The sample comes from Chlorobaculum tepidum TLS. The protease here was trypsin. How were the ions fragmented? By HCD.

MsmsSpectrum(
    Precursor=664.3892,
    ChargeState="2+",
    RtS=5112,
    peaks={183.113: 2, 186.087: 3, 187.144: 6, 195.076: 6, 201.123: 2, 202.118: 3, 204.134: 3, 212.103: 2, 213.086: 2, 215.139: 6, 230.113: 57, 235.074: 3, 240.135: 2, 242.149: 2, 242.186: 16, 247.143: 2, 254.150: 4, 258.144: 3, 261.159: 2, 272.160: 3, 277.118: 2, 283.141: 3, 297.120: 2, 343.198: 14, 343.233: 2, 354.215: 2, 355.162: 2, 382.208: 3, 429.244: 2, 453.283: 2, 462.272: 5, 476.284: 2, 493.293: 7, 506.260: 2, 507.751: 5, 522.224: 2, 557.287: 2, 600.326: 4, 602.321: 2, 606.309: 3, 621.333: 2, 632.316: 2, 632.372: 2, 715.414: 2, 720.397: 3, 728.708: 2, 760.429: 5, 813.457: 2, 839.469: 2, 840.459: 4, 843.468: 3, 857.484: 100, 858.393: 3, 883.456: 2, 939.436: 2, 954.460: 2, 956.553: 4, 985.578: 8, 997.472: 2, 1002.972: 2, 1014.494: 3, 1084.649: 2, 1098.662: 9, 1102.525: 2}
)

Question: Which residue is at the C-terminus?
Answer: Arginine [R].

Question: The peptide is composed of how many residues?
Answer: Length: 13 residues.

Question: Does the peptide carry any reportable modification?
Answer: Negative.

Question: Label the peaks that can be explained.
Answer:
y9 857.484
b2 230.113
LK internal 242.186
b3 343.198
y11 1098.662
y10 985.578
y10^2 493.293
y8 760.429
y9-17 840.459
PGAGV internal 382.208
a2 202.118
PGAG internal 283.141
GAG internal 186.087
y6 632.372
y4 476.284
b2-18 212.103
QL internal 242.149
y9-18 839.469
b4-18 453.283
VT-18 internal 183.113
y9^2 429.244
b2-17 213.086
KPGA internal 354.215
VT internal 201.123

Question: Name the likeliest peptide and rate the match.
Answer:
1. TQLKPGAGVVTTR (99%)